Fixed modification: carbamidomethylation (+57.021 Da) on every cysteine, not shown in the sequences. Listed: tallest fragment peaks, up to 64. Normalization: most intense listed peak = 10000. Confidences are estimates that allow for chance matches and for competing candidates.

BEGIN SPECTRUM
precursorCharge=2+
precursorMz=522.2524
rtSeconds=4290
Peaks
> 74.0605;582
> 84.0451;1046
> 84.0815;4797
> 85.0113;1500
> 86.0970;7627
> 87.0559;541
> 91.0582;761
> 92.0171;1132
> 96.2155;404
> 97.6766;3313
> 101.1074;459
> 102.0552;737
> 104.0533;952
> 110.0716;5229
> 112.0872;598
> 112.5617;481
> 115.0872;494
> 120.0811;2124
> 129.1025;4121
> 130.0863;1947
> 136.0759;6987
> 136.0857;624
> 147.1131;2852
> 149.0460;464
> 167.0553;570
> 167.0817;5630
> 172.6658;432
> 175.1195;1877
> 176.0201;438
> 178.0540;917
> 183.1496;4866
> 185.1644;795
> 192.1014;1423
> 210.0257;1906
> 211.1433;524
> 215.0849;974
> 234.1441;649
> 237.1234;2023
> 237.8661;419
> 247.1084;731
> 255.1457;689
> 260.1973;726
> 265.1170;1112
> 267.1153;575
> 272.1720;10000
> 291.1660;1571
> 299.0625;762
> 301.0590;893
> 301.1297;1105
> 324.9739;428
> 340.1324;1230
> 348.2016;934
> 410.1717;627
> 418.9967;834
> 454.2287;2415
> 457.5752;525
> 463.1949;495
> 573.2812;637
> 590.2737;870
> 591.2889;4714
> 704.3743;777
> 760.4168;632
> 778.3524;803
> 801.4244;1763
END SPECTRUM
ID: [-17.0265]-QMPIHYGSK - near certain
Calculated monoisotopic mass: 1042.4906 Da
Taxon: Leishmania tarentolae
Precursor neutral mass: 1042.490 Da
Order not shown by the fragments: Q1-M2
Labelled peaks: 86.0970 -> imm L/I, 136.0759 -> imm Y, 110.0716 -> imm H, 84.0815 -> imm K-NH3, 591.2889 -> y5, 129.1025 -> y1-H2O, 147.1131 -> y1, 454.2287 -> y4, 130.0863 -> y1-NH3, 801.4244 -> y7, 291.1660 -> y3, 340.1324 -> b3, 84.0451 -> a1, 215.0849 -> a2, 104.0533 -> imm M, 348.2016 -> internal PIH, 590.2737 -> b5, 704.3743 -> y6, 234.1441 -> y2, 573.2812 -> y5-H2O, 101.1074 -> imm K

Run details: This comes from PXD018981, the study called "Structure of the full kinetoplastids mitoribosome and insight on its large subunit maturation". The study covers Leishmania tarentolae and Trypanosoma cruzi cruzi. Protease for the digest: trypsin. Run on Q Exactive, fragmented with HCD.